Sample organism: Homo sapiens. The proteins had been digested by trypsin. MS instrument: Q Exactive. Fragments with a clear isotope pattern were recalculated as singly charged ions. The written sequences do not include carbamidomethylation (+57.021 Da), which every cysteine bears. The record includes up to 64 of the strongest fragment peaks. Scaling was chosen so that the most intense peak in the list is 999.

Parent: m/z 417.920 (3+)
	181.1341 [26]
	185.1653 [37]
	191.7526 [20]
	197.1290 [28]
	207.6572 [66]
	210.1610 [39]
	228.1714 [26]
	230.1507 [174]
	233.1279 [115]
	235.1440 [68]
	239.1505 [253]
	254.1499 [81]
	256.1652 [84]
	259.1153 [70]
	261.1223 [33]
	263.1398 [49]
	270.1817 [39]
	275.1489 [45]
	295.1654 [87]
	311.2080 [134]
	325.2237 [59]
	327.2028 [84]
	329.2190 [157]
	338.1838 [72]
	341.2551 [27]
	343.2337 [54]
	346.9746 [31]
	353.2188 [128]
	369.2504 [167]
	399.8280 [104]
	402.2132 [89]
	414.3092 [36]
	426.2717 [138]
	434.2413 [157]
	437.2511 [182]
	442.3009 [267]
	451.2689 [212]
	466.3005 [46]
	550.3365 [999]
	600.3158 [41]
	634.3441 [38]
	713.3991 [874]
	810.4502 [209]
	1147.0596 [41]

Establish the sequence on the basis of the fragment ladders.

The precursor's neutral mass is 1250.738 Da, given m/z 417.920 and charge 3+.

From the C-terminus, the y series, with water plus one proton (19.018) as its origin:
y2 295.1654: +276.1476 = possibly L/I + Y
y3 451.2689: +156.1035 = R
y4 550.3365: +99.0676 = V
y5 713.3991: +163.0626 = Y
y6 810.4502: +97.0511 = P
End of the y ladder to MH+: 441.30 = unidentified residues

b series, N-terminal residue first, counted from a proton (1.007):
b2 230.1507: +229.1434 = possibly K + T
b3 329.2190: +99.0683 = V
b4 442.3009: +113.0819 = L/I

Combined: <229.1434>VLPYVR<276.1476>. These steps give only the mass of each gap. Read L as L or I.

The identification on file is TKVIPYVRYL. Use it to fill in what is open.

TK weighs 229.143, for the gap of 229.1434.
YL weighs 276.147, for the gap of 276.1476.
Total: 1250.739 Da calculated, 1250.738 Da from the precursor.

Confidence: 99%
Peak assignments: y2 = 295.1654; y3 = 451.2689; y4 = 550.3365; y5 = 713.3991; y6 = 810.4502; b2 = 230.1507; b3 = 329.2190; b4 = 442.3009; b5++ = 270.1817; y3-NH3 = 434.2413; b3-H2O = 311.2080; a4 = 414.3092; internal KV = 228.1714; internal PY-CO = 233.1279; internal YV-CO = 235.1440; internal PY = 261.1223; internal YV = 263.1398; internal KVI = 341.2551